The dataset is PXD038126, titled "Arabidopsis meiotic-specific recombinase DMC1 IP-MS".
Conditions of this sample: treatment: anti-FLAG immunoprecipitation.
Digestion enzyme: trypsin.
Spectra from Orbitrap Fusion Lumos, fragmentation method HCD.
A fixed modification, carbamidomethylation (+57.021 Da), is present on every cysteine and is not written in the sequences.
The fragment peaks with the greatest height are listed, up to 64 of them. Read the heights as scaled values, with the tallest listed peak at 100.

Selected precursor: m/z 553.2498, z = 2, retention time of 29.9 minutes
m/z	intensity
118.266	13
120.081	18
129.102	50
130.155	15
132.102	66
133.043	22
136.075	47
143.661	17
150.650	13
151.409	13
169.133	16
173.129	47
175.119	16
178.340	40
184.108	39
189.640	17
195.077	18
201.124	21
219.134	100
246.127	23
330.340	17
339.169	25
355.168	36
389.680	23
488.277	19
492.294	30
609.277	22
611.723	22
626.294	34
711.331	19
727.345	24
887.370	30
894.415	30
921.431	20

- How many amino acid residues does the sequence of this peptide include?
  10 amino acid residues.

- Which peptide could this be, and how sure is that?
  NPPPGYTCSI
Reliability: 99%

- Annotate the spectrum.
  132.102 [y1] | 133.043 [imm C(cam)] | 136.075 [imm Y] | 184.108 [a2] | 195.077 [b2-NH3] | 201.124 [y2-H2O] | 219.134 [y2] | 609.277 [b6-NH3] | 626.294 [b6] | 727.345 [b7] | 887.370 [b8] | 894.415 [y8]

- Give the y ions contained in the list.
  y1, y2 and y8.